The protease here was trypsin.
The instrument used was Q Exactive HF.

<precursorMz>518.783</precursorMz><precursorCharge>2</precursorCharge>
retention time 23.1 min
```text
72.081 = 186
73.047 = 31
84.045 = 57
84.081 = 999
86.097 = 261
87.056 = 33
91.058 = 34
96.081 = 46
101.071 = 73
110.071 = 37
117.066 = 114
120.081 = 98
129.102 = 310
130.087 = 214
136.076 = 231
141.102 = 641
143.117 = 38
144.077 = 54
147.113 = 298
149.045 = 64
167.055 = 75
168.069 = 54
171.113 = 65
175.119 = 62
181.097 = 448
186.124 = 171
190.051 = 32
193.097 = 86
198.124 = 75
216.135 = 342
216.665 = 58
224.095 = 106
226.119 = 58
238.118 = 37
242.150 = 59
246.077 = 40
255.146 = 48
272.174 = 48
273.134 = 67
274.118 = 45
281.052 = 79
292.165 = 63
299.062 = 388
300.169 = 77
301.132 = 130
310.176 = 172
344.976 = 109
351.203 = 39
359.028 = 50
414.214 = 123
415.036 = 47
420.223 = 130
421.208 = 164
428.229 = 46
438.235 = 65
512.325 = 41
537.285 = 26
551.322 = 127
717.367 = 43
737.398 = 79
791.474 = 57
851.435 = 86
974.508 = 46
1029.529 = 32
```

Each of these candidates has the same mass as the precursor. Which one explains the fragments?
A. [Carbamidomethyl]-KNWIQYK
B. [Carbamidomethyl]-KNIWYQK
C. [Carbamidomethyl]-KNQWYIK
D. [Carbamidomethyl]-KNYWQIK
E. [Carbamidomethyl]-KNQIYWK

Best fit: A
b and y ions matched: 8 for A, 6 for B, 6 for C, 5 for D and 6 for E.

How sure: 90%
Labelled peaks: y1 = 147.113, y2 = 310.176, y3 = 438.235, y4 = 551.322, y5 = 737.398, y6 = 851.435, b1 = 186.124, b2 = 300.169, y1-18 = 129.102, y1-17 = 130.087, y2-18 = 292.165, y3-18 = 420.223, y3-17 = 421.208, a2 = 272.174, internal NWI = 414.214, internal WIQ = 428.229, imm. Q-17 = 84.045, imm. K-17 = 84.081, imm. L/I = 86.097, imm. N = 87.056, imm. Q = 101.071, imm. Y = 136.076